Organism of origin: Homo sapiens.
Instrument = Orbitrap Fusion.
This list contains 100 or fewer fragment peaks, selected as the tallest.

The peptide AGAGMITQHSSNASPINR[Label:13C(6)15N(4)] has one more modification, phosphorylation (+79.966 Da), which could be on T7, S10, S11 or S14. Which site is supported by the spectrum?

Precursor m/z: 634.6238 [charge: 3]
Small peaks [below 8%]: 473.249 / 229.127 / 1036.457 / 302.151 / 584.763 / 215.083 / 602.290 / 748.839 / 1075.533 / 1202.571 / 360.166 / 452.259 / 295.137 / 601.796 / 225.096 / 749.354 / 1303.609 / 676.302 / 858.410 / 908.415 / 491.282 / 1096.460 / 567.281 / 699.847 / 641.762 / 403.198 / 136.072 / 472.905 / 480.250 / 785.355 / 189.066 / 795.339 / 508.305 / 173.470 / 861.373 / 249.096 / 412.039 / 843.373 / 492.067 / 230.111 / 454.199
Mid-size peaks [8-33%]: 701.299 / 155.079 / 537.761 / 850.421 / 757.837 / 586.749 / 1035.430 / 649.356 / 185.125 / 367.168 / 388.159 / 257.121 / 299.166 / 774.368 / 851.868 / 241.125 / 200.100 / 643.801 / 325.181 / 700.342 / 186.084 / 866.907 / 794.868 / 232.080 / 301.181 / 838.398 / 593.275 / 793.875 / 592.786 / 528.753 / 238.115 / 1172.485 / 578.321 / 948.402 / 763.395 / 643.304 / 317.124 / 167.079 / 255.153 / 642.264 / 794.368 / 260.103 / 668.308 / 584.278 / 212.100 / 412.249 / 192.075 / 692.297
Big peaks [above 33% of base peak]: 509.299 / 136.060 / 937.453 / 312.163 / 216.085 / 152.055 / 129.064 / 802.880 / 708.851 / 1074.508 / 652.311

It is S14, and not S11, that fits y5 at 676.302 and y7 at 861.373. The observation of y5 at 676.302, y7 at 861.373 and y8 at 948.402 is consistent with S14 and inconsistent with S10. The ion evidence from y10++ at 586.749, y9 at 1035.430 and y10 at 1172.485 matches a modified S14 and not a modification on T7. The modified residue is S14: AGAGMITQHSSNAS[Phospho]PINR[Label:13C(6)15N(4)].

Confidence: very strong, 99%
Annotation: 185.125: y1 +R[Label:13C(6)15N(4)]; 299.166: y2 +N; 412.249: y3 +I; 509.299: y4 +P; 255.153: y4++; 676.302: y5 +S[Phospho]; 861.373: y7 +NA; 948.402: y8 +S; 1035.430: y9 +S; 1172.485: y10 +H; 586.749: y10++; 701.299: y12++ +TQ; 757.837: y13++ +I; 851.868: y15++ +GM; 129.064: b2 +AG; 200.100: b3 +A; 257.121: b4 +G; 388.159: b5 +M; 602.290: b7 +IT; 491.282: y4-H2O; 578.321: y5-H3PO4; 649.356: y6-H3PO4; 325.181: y6-H3PO4++; 763.395: y7-H3PO4; 850.421: y8-H3PO4; 937.453: y9-H3PO4; 1074.508: y10-H3PO4; 537.761: y10-H3PO4++; 1202.571: y11-H3PO4; 601.796: y11-H3PO4++; 642.264: y11-NH3++; 1303.609: y12-H3PO4; 652.311: y12-H3PO4++; 692.297: y12-H2O++; 708.851: y13-H3PO4++; 748.839: y13-H2O++; 774.368: y14-H3PO4++; 802.880: y15-H3PO4++; 838.398: y16-H3PO4++; 866.907: y17-H3PO4++; 584.278: b7-H2O; 229.127: a4; 360.166: a5; 186.084: internal NA; 189.066: internal GM; 212.100: internal TQ-H2O; 225.096: internal HS; 230.111: internal TQ; 260.103: internal AGM; 302.151: internal GMI; 317.124: internal GAGM; 367.168: internal TQH; 403.198: internal GMIT; 454.199: internal TQHS; 480.250: internal ITQH; 749.354: y13-H2O++ 13C